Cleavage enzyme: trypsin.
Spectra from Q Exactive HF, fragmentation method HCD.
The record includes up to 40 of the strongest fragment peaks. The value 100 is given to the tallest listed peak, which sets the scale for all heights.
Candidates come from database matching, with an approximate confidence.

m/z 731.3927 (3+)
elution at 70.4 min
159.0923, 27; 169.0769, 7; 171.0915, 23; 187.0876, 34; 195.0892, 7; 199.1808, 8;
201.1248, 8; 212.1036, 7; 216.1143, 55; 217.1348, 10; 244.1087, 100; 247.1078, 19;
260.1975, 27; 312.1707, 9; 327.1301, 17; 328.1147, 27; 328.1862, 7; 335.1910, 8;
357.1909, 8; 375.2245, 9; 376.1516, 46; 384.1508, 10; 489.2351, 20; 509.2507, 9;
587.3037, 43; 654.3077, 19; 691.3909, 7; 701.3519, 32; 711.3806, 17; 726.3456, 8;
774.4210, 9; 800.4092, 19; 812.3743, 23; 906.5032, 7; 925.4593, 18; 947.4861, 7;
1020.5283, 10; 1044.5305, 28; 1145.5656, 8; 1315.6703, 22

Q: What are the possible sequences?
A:
* GWIVNLGHGITPFVNPDDLK - near certain, 99%

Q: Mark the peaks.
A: 159.0923 -> W immonium, 195.0892 -> GH internal, 212.1036 -> NP internal, 216.1143 -> a2, 244.1087 -> b2, 260.1975 -> y2, 327.1301 -> NPD internal, 328.1147 -> PDD internal, 357.1909 -> b3, 375.2245 -> y3, 587.3037 -> y5, 701.3519 -> y6, 800.4092 -> y7, 947.4861 -> y8, 1044.5305 -> y9, 1145.5656 -> y10, 1315.6703 -> y12

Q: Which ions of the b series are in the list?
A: b2 and b3.